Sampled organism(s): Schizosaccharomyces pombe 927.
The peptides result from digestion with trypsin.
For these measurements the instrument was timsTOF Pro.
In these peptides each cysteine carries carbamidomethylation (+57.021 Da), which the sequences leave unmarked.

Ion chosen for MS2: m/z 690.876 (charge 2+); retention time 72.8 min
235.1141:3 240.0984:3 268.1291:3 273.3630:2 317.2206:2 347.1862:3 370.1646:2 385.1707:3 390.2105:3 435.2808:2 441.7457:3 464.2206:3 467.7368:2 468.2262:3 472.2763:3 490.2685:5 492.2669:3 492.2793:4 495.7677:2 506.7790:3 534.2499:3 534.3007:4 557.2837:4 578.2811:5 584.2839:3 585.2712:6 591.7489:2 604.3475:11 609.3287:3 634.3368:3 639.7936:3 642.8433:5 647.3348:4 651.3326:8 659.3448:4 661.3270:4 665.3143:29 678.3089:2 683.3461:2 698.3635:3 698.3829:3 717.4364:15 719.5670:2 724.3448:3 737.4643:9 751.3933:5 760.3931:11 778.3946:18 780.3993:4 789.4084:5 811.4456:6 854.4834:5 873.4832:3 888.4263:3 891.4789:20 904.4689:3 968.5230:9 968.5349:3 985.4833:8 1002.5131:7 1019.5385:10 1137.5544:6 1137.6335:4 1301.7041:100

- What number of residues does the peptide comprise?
  Residue count: 12.

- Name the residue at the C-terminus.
  K (lysine).

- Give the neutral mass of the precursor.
  (m/z − 1.00728) × 2 = 1379.737 Da.

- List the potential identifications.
  LTFQLLSNTSEK (near certain, 99%)

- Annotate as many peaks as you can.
  b4 (490.2685), y5 (578.2811), y11++ (634.3368), y6 (665.3143), y7-H2O (760.3931), y7 (778.3946), y8-H2O (873.4832), y8 (891.4789), y9-NH3 (1002.5131), y9 (1019.5385)

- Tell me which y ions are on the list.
  y5, y6, y7, y8, y9 and y11.